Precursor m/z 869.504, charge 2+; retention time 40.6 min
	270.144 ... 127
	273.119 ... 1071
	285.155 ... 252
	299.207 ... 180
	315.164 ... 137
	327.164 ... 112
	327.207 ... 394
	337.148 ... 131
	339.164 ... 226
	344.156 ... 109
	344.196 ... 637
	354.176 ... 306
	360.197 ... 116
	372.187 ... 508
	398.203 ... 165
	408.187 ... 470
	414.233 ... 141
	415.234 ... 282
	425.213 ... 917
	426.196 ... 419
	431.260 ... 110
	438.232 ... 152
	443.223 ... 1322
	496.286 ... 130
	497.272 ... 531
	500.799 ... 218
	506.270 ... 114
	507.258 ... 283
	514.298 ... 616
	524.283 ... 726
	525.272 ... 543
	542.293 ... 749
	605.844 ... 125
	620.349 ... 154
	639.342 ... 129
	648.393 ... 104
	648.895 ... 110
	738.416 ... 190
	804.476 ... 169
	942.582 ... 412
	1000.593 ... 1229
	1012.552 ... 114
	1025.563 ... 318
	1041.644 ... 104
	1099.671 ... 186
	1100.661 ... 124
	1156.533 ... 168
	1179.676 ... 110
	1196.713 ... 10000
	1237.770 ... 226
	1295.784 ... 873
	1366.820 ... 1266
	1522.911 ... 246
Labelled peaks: [(360.197, "y(3)"), (620.349, "y(5)"), (804.476, "y(7)"), (1000.593, "y(9)"), (500.799, "y(9)++"), (1099.671, "y(10)"), (1196.713, "y(11)"), (1295.784, "y(12)"), (648.393, "y(12)++"), (1366.820, "y(13)"), (1522.911, "y(15)"), (273.119, "b(3)"), (372.187, "b(4)"), (443.223, "b(5)"), (542.293, "b(6)"), (639.342, "b(7)"), (738.416, "b(8)"), (1179.676, "y(11)-NH3"), (354.176, "b(4)-H2O"), (425.213, "b(5)-H2O"), (426.196, "b(5)-NH3"), (524.283, "b(6)-H2O"), (525.272, "b(6)-NH3"), (514.298, "a(6)"), (285.155, "QGV internal"), (648.895, "y(12)++ 13C")]
Top candidate: SQGVAVPVPVALFLGQR
Probability correct: 99%
Mods: none
Formula: C80H132N22O21
Calculated mass: 1736.9937 Da
Explained intensity: 79%
Bonds covered: 10 of 16
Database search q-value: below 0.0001

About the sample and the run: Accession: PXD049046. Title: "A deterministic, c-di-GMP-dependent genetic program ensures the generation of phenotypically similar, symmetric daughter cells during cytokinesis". Species: Myxococcus xanthus. Recorded for this sample: material: cells; treatment: biotin 100 µM and cephalexin 35 µg/ml; time: 4 h; medium: 1% CTT liquid medium; extract: streptavidin enrichment of biotinylated proteins, on-bead tryptic digest. Digestion protease: trypsin. Spectra were recorded on Orbitrap Exploris 480 using HCD fragmentation.